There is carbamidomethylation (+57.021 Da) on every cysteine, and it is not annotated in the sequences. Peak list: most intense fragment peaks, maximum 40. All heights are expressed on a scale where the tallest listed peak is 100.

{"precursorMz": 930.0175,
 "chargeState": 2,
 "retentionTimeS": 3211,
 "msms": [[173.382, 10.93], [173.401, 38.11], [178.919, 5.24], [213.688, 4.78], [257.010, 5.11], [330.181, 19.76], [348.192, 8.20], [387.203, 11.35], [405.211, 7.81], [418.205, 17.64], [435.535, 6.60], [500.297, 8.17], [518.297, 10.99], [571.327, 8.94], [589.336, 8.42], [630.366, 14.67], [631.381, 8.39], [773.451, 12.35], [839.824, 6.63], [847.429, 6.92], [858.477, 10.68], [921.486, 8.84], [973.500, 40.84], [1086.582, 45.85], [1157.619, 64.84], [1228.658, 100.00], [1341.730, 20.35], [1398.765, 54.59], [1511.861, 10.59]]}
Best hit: ISFLGIAALDEVVLGGER (confidence 99%)
Modifications: none
Molecular formula: C84H139N21O26
Calculated monoisotopic mass: 1858.0200 Da
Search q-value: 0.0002
Protein's organism: Ferrimicrobium acidiphilum
Residues the ladder does not order: I1-F3, E11-V12, V13-L14, G15-R18
Annotated peaks: 418.205 y4; 630.366 y6; 858.477 y8; 973.500 y9; 1086.582 y10; 1157.619 y11; 1228.658 y12; 1341.730 y13; 1398.765 y14; 1511.861 y15; 348.192 b3; 518.297 b5; 631.381 b6; 773.451 b8; 330.181 b3-18; 405.211 int. SFLG

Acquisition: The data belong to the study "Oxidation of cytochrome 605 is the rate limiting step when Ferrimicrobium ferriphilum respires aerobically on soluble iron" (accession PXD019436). The sample is from Ferrimicrobium acidiphilum DSM 19497. Sample details: run type: fraction series; strain: DSM 19497; material: cells; fraction: basic reverse phase fraction 03. Proteolysis was carried out with trypsin. Acquired on Orbitrap Fusion with HCD.